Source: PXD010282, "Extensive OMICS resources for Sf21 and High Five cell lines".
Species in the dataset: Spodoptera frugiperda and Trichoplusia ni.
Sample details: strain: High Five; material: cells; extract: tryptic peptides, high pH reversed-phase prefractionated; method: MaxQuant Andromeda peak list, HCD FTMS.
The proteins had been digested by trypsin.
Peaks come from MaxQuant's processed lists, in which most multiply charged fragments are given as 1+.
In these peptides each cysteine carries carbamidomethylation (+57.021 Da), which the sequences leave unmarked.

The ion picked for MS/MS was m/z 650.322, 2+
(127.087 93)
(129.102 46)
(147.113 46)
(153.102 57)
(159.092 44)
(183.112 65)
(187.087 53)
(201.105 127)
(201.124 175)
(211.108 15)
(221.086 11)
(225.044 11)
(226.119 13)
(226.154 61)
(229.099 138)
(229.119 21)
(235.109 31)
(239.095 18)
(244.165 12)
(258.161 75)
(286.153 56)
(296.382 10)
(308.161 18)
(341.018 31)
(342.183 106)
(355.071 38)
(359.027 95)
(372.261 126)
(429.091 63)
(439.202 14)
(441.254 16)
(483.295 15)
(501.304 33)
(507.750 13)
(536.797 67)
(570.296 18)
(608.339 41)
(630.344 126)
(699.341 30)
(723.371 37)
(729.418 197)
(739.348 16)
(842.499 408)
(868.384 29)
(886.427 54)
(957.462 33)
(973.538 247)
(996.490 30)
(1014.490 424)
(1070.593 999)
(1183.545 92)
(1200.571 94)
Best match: VWGAYDGKFEK
Certainty: 0.99
Theoretical neutral mass: 1298.6295 Da; Intensity explained: 23%; Bond coverage: 7 of 10; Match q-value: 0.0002
Assigned peaks: 147.11 (y1); 608.34 (y5); 723.37 (y6); 886.43 (y7); 957.46 (y8); 1014.49 (y9); 507.75 (y9(2+)); 1200.57 (y10); 286.15 (b2); 129.10 (y1-H2O); 996.49 (y9-H2O); 1183.55 (y10-NH3); 258.16 (a2); 159.09 (W immonium)